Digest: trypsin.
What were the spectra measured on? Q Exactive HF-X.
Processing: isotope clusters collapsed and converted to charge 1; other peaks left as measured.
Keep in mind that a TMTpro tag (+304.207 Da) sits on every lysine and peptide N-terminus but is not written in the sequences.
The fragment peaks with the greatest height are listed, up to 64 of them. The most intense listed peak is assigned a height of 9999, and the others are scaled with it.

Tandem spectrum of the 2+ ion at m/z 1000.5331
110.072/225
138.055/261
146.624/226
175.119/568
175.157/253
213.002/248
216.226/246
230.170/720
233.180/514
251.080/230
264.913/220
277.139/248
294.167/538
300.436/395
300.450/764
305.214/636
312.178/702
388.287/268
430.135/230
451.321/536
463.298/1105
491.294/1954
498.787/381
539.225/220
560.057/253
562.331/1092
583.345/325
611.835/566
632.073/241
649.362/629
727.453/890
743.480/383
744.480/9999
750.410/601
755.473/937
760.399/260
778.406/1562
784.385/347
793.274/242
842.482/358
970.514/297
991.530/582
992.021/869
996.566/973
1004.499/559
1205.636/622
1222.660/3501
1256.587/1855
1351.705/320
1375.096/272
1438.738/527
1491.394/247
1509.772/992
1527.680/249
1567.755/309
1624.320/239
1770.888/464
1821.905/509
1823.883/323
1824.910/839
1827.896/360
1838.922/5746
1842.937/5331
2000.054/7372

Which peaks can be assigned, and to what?
y_3 (744.480) | parent (2000.054) | y_7 (1222.660) | b_1 (491.294) | b_8 (1256.587) | b_4 (778.406) | a_1 (463.298) | b_2 (562.331) | y_10 (1509.772) | y_5 (996.566) | y_3-NH3 (727.453) | parent-NH3²⁺ (992.021) | tag ion (305.214) | b_3 (649.362) | y_7-NH3 (1205.636) | a_4 (750.410) | parent-H2O²⁺ (991.530) | y_7²⁺ (611.835) | b_6 (1004.499) | int. HR (294.167) | y_1 (451.321) | y_9 (1438.738) | y_5²⁺ (498.787) | y_4-NH3 (842.482) | y_8 (1351.705) | b_4-H2O (760.399) | immonium H (110.072)

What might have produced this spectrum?
1. WASEPEHDHRK, 0.99

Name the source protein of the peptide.
Cytochrome c1, heme protein, mitochondrial (CYC1, P08574), residues 276 to 286.